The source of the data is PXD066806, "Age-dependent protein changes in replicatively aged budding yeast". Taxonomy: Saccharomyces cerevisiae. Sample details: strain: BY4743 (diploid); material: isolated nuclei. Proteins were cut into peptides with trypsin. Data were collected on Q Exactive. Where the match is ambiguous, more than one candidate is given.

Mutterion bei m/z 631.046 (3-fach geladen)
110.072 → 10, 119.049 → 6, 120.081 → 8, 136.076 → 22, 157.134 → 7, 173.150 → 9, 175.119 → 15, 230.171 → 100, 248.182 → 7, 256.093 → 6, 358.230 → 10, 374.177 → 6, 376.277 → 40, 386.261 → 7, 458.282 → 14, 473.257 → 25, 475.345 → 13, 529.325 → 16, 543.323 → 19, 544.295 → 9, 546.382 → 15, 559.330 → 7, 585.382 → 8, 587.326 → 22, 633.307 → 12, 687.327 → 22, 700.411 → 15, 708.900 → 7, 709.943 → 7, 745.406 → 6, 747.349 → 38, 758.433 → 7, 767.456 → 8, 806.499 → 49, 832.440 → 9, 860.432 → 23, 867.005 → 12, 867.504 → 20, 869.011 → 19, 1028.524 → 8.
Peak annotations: 376.28 is y1 +K(tmt), 475.35 is y2 +V, 546.38 is y3 +A, 806.50 is y5 +PY, 709.94 is y9++, 767.46 is y10++ +D, 358.23 is b1 +(tmt)-Q, 473.26 is b2 +D, 544.30 is b3 +A, 543.32 is b6++ +SPK(tmt), 708.90 is b9++ +PYA, 758.43 is b10++ +V, 136.08 is imm Y, 230.17 is cleaved tag
Putative peptide: (tmt)-QDASPK(tmt)PYAVK(tmt) [high, 99%]
Theoretical neutral mass: 1890.1183 Da; Bond coverage: 7 of 10; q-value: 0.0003; Observed mass: 1890.116 Da